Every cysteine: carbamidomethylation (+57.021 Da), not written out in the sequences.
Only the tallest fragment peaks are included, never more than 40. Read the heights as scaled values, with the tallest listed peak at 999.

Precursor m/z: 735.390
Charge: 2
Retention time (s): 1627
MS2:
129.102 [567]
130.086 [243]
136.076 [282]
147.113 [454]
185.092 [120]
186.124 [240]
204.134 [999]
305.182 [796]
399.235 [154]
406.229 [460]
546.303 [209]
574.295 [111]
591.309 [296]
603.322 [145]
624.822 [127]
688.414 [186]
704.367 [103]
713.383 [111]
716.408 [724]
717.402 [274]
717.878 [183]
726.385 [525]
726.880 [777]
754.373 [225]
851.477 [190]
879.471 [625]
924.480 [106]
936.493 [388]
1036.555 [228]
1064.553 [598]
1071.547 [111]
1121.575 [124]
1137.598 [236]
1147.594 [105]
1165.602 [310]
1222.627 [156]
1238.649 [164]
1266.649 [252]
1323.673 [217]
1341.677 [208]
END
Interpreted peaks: 147.113 y1; 204.134 y2; 305.182 y3; 406.229 y4; 591.309 y6; 754.373 y7; 924.480 y9; 1071.547 y10; 399.235 b3; 546.303 b4; 603.322 b5; 716.408 b6; 879.471 b7; 936.493 b8; 1064.553 b9; 1165.602 b10; 1266.649 b11; 1323.673 b12; 129.102 y1-H2O; 130.086 y1-NH3; 186.124 y2-H2O; 1147.594 b10-H2O; 574.295 b10-H2O++; 624.822 b11-H2O++; 688.414 a6; 851.477 a7; 1036.555 a9; 1137.598 a10; 1238.649 a11; 726.385 precursor-H2O++; 726.880 precursor-NH3++; 136.076 imm. Y
Proposed sequence: REIFGLYGQTTGK
Certainty: 0.99
PTMs: none | Molecular formula: C66H104N18O20 | Calculated monoisotopic mass: 1468.7674 Da | Bond coverage: 10 of 12 | Protein: Small COPII coat GTPase SAR1A (SAR1A, Q9NR31) | Species: Homo sapiens | Precursor neutral mass: 1468.765 Da

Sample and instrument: Source species: Homo sapiens. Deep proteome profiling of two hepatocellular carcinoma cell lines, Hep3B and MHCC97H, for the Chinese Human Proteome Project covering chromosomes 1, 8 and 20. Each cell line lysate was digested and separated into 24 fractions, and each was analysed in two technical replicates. Experimental condition: run type: fraction series; strain: Hep3B; material: cells; health: hepatocellular carcinoma; method: Q Exactive, data-dependent LC-MS/MS; fraction: fraction 9. Fragmentation = HCD.